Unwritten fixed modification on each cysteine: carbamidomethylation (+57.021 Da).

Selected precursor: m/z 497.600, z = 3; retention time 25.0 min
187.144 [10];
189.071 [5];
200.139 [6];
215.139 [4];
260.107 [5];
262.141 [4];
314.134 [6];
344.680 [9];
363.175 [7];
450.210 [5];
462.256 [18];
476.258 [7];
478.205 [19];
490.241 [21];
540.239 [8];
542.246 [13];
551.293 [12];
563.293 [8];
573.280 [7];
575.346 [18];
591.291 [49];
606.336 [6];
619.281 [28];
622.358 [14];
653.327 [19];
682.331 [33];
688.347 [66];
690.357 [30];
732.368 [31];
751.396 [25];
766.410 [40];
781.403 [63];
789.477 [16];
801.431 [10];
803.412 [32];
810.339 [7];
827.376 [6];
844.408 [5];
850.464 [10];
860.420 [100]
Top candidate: DPQHIVLPESLDK - almost certain
Mods: none
Elemental formula: C66H107N17O22
Theoretical neutral mass: 1489.7777 Da
Matched intensity: 32%
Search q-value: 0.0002
Protein match: Phosphate acetyltransferase (PPAR00522_LOCUS16379, A0A7S0VCB8)
Location: 266-278
Observed mass: 1489.778 Da
Identified fragments: 262.14 (y2), 314.13 (PES internal), 344.68 (y6^2), 363.18 (PQH internal), 450.21 (a4), 462.26 (y4), 478.21 (b4), 542.25 (PESLD internal), 563.29 (a5), 573.28 (b5-H2O), 591.29 (b5), 688.35 (y6), 690.36 (b6), 801.43 (y7)

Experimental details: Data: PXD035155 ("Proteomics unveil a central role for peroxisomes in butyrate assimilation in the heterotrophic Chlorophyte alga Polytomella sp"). The specimen is from Polytomella sp. SAG 198.80. Cleaved with trypsin. Source instrument: Q Exactive HF.